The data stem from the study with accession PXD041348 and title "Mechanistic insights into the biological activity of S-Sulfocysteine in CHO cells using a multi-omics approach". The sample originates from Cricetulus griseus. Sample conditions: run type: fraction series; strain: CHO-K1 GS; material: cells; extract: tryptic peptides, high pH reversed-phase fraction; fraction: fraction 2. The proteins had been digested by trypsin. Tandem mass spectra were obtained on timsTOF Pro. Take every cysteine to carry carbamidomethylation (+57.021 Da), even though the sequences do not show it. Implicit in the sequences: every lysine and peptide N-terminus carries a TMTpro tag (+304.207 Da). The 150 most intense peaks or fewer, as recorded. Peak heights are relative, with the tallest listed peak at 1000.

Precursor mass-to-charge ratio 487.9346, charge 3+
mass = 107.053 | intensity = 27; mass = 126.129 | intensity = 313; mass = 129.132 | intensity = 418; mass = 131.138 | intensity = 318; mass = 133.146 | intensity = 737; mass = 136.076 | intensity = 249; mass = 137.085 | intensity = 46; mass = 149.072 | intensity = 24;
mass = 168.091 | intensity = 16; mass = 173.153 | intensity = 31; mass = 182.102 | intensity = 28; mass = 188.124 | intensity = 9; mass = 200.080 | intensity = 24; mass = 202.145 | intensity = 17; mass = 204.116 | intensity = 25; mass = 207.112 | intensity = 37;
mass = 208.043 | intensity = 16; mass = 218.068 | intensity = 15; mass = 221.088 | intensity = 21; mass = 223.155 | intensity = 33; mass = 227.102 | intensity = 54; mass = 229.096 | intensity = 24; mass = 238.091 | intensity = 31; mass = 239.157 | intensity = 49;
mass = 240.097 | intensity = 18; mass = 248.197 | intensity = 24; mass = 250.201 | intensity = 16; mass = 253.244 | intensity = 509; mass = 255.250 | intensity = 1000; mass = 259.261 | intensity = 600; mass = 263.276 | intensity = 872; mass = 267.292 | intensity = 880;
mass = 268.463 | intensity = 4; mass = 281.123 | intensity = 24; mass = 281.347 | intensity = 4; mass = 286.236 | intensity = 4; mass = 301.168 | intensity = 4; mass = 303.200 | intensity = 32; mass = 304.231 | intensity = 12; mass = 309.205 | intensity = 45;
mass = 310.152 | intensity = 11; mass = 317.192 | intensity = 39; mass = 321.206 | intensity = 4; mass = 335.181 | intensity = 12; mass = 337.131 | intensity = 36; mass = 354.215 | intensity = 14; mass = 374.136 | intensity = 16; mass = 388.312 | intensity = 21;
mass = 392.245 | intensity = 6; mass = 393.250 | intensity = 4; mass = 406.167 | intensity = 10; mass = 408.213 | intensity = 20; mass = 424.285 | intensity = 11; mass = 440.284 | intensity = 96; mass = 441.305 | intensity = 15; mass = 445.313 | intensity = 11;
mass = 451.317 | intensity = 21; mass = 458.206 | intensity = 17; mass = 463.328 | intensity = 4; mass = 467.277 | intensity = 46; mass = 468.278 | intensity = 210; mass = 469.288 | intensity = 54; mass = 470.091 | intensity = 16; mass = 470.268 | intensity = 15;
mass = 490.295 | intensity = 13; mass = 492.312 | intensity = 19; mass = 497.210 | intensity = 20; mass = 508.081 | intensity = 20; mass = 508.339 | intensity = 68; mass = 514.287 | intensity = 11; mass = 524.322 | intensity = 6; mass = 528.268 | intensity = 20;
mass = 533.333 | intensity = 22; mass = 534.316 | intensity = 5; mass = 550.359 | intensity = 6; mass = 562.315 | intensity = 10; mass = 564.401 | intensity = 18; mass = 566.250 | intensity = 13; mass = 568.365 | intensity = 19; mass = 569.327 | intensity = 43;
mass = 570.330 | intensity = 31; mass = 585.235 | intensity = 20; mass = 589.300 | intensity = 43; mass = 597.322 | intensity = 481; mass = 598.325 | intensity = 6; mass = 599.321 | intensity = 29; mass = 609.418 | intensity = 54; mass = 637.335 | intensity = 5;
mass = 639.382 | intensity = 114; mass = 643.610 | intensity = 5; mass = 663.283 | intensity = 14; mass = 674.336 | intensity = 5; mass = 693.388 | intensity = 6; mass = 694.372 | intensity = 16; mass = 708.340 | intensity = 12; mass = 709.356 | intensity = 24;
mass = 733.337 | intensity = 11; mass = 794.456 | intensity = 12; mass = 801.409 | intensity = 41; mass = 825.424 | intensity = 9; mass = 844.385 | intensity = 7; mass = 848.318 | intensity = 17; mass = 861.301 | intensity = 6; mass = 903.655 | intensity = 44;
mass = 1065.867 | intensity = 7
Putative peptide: YEPEMGK 0.98
Chemical formula: C53[13C]14H106N10[15N]4O19S
Precursor error: -0.7 ppm
Bond coverage: 6 of 6
Precursor neutral mass: 1460.782 Da
Peptide ends: one end was not made by the enzyme
Order not fixed by the main ion series: none
Matched peaks: 126.129 reporter ion; 129.132 reporter ion; 131.138 reporter ion; 133.146 reporter ion; 136.076 imm Y; 440.284 a1+; 451.317 y1+; 468.278 b1+; 508.339 y2+; 569.327 a2+; 570.330 a2+ iso1; 597.322 b2+; 598.325 b2+ iso1; 639.382 y3+; 694.372 b3+